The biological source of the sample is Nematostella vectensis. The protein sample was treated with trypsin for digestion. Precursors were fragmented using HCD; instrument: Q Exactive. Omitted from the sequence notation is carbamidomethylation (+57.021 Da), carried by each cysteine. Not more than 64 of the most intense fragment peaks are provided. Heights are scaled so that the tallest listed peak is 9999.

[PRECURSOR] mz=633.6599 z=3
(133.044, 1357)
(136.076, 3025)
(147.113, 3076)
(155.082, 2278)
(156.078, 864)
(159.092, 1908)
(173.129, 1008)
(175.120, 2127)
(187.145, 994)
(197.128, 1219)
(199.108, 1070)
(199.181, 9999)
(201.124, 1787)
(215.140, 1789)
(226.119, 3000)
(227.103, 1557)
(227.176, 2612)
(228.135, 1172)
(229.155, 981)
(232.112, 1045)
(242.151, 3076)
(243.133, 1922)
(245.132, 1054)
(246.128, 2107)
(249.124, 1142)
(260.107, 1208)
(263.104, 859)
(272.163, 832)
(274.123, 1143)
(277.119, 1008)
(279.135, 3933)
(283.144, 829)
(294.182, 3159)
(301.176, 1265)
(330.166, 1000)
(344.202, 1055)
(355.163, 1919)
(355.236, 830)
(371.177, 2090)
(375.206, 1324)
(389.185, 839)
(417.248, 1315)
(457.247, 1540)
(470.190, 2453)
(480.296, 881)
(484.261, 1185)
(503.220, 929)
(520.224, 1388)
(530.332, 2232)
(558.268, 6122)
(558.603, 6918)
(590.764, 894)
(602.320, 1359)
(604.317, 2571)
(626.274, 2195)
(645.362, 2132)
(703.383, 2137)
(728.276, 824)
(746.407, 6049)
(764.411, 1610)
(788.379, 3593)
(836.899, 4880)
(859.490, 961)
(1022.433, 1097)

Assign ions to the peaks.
{"y1 +R": 175.120, "y3 +LE": 417.248, "y4 +I": 530.332, "y5 +D": 645.362, "y6 +T": 746.407, "y7 +L": 859.490, "b2 +CV": 260.107, "b6": 626.274, "b10-H2O": 1022.433, "a1": 133.044, "a2": 232.112}

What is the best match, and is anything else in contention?
* CVAHGTPESTLTDILER	90%

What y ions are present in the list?
y1, y3, y4, y5, y6 and y7.

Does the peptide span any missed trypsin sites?
None were missed.

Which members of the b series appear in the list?
b2 and b6.